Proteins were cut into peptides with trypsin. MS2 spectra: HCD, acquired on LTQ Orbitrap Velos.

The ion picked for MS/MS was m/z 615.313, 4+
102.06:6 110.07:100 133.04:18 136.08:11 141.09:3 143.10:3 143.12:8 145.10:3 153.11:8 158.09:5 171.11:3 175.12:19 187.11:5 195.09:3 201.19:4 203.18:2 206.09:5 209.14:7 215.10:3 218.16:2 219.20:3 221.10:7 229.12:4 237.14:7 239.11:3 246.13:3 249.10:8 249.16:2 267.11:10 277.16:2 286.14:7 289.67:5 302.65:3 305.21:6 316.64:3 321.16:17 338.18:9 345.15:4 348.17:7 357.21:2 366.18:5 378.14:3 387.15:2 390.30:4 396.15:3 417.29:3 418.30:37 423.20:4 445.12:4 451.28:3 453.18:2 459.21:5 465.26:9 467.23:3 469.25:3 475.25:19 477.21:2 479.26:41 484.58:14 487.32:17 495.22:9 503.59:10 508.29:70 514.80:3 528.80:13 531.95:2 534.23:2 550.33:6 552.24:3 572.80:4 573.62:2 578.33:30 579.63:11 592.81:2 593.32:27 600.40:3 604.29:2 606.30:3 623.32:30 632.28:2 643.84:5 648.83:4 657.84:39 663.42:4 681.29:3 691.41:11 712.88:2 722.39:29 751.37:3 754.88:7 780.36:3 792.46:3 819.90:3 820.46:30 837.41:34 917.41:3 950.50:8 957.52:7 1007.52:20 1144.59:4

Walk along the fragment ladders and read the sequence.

In neutral form, the 4+ precursor at m/z 615.313 has a mass of 2457.223 Da.

y series, reading in from the C-terminus, initial value water plus a proton (19.018):
y1 175.12: +156.10 = R
y2 338.18: +163.06 = Y
y4 508.29: +170.11 = maybe A + V, or G + L/I; order not shown
y5 623.32: +115.03 = D
y6 722.39: +99.07 = V
y7 837.41: +115.02 = D
y8 950.50: +113.09 = L/I
y9 1007.52: +57.02 = G
y10 1144.59: +137.07 = H
Beyond the last y ion, up to the whole peptide (MH+): 1313.64 = a gap, not read here

Reading from the N-terminal end, the b series starts at a proton (1.007):
b1 418.30: +417.29 = L/I with the terminal +304.21
b2 578.33: +160.03 = C(+57.02)
b3 691.41: +113.08 = L/I
b4 820.46: +129.05 = E
b5 957.52: +137.06 = H

Across the two ladders, b 957.52 to the complement of y 1144.59: 357.13 = a gap, not read here

So far the sequence reads [+304.2054]-LC[+57.0215]LEH<357.13>HGLDVD<170.11>YR, with masses in place of the unread parts. Leu and Ile weigh the same, so both are written L.

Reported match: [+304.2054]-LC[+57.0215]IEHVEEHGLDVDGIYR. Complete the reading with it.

- VEE: calculated 357.154, observed 357.13
- GI: calculated 170.106, observed 170.11
Peptide mass: 2457.227 Da (calculated).

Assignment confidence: secure, 99%
Assigned peaks: y1 +R (175.12); y2 +Y (338.18); y4 +GI (508.29); y5 +D (623.32); y6 +V (722.39); y7 +D (837.41); y8 +L (950.50); y9 +G (1007.52); y10 +H (1144.59); y10^2 (572.80); y13^2 +VEE (751.37); y14^2 +H (819.90); b1 +[+304.2054]-L (418.30); b2 +C[+57.0215] (578.33); b3 +I (691.41); b4 +E (820.46); b5 +H (957.52); b5^2 (479.26); b6^2 +V (528.80); b7^2 +E (593.32); b8^2 +E (657.84); b9^3 +H (484.58); b10^2 +G (754.88); b10^3 (503.59); b12^3 +LD (579.63); y1-17 (158.09); y2-17 (321.16); b8-18^2 (648.83); a1 (390.30); a2 (550.33); a3 (663.42); a4 (792.46); internal-GL-28 (143.12); internal-GL (171.11); internal-DV-28 (187.11); internal-HG (195.09); internal-HV-28 (209.14); internal-DV (215.10); internal-VE (229.12); internal-HV (237.14); internal-EH-28 (239.11); internal-EH-18 (249.10); internal-IY-28 (249.16); internal-EH (267.11); internal-IY (277.16); internal-GLD (286.14); internal-EHV-18 (348.17); internal-EHV (366.18); internal-EEH-18 (378.14); internal-DVDG (387.15); internal-EEH (396.15); internal-HGLD (423.20); internal-EEHG (453.18); internal-EHVE (495.22); imm E (102.06); imm H (110.07); imm C(cam) (133.04); imm Y (136.08); intact tag (305.21)